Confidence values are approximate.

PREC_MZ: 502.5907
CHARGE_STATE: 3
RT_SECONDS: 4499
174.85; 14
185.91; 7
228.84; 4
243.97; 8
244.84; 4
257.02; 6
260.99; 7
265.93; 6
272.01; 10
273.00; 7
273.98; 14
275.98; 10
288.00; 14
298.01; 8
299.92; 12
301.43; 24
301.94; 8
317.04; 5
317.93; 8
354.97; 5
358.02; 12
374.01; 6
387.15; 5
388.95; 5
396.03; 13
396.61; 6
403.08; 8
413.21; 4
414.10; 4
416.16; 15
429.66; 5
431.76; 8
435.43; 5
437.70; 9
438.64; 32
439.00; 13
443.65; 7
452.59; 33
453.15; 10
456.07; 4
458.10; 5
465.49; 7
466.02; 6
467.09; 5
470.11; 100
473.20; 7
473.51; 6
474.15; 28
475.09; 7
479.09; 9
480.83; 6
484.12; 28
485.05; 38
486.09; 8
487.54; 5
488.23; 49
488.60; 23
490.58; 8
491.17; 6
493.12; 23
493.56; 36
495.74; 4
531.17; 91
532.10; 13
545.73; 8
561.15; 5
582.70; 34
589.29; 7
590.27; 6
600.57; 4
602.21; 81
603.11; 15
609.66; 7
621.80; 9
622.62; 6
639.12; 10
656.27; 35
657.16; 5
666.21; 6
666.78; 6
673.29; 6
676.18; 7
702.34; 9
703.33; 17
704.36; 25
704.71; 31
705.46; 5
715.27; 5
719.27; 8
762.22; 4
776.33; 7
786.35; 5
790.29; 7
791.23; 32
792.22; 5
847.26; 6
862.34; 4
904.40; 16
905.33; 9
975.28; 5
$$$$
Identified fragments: 288.00 (y2); 416.16 (y3); 531.17 (y4); 602.21 (y5); 715.27 (y6); 358.02 (y6++); 473.20 (y8++); 561.15 (b5); 676.18 (b6); 791.23 (b7); 396.03 (b7++); 904.40 (b8); 452.59 (b8++); 975.28 (b9); 488.23 (b9++); 545.73 (b10++); 609.66 (b11++); 666.21 (b12++); 479.09 (b9-H2O++); 532.10 (y4 13C); 603.11 (y5 13C); 792.22 (b7 13C); 905.33 (b8 13C)
Top candidate: GKFDLDDLADQLR
P(correct): 0.99
Cleavages seen: 8 of 12 | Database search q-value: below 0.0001 | Measured neutral mass: 1504.750 Da

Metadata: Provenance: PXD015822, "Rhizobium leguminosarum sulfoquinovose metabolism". Taxonomy: Rhizobium cf. leguminosarum. The sample: material: whole cell lysate; treatment: sulfoquinovose. Enzymatic digestion was performed using trypsin. MS/MS on LTQ Orbitrap Elite, fragmentation by CID. The fragment scans are low resolution (about ±0.5 m/z).